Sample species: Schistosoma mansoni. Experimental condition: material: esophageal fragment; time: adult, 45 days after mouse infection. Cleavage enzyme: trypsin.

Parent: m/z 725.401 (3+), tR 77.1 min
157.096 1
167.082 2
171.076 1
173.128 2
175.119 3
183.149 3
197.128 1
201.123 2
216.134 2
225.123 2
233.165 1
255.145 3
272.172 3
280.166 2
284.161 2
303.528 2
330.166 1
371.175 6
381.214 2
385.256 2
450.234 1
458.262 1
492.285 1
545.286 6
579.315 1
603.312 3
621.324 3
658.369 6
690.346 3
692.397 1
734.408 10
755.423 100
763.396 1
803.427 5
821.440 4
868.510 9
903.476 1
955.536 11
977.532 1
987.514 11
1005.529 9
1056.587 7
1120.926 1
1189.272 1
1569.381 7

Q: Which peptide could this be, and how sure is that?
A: [Acetyl]-SLSKYISPSLTSLPLC[Carbamidomethyl]LPR
P(correct): 0.99

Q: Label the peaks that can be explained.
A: [(173.13, "int(LS-CO)"), (175.12, "y1"), (201.12, "int(LS)"), (216.13, "int(SK)"), (225.12, "b2-H2O"), (255.15, "y2-NH3"), (272.17, "y2"), (330.17, "b3"), (371.18, "int(PLC[Carbamidomethyl])"), (385.26, "y3"), (458.26, "b4"), (492.29, "int(LSKY)"), (545.29, "y4"), (603.31, "b5-H2O"), (621.32, "b5"), (658.37, "y5"), (734.41, "b6"), (755.42, "y6"), (803.43, "b7-H2O"), (821.44, "b7"), (868.51, "y7"), (955.54, "y8"), (977.53, "a9"), (987.51, "b9-H2O"), (1005.53, "b9"), (1056.59, "y9")]

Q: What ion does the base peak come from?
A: Assignment for m/z 755.423: y6, i.e. the last 6 residues (PLCLPR), charge 1+.